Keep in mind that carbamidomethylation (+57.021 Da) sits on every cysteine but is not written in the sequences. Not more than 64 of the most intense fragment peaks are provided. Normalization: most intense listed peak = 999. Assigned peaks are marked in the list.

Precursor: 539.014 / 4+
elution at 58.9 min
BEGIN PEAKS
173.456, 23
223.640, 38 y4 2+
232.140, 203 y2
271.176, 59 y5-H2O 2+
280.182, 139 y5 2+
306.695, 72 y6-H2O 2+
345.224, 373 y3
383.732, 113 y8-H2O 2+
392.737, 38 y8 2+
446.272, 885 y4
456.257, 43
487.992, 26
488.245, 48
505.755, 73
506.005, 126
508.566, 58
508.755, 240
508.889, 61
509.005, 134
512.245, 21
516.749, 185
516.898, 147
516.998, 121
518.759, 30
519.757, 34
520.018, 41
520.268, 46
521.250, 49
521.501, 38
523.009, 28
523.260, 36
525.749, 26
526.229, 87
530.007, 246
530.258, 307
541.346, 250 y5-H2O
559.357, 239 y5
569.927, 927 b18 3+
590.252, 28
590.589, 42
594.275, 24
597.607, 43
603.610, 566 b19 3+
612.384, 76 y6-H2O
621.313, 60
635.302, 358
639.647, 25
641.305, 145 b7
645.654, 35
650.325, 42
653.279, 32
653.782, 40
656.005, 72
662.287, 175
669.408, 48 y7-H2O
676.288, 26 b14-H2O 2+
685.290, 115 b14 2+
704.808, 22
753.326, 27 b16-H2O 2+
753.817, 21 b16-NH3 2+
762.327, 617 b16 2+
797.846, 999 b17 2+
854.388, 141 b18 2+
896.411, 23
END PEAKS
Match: DASPGRGS[Formyl]HSQSSSPGALTLGR
Assignment confidence: 5%
Alternatives: DASPGRGSHSQSSS[Formyl]PGALTLGR (5%); DASPGRGSHSQS[Formyl]SSPGALTLGR (5%); DASPGRGSHSQSS[Formyl]SPGALTLGR (5%); other (80%)
Observed mass: 2152.027 Da

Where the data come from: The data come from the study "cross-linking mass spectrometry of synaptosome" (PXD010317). The specimen is from Mus musculus. Sample details: run type: fraction series; strain: C57BL/6; material: hippocampus; extract: synaptosome fraction; treatment: DSSO cross-linking; fraction: SCX fraction 17. Proteins were cut into peptides with trypsin. Instrument used: LTQ Orbitrap Elite. Fragmentation used: CID.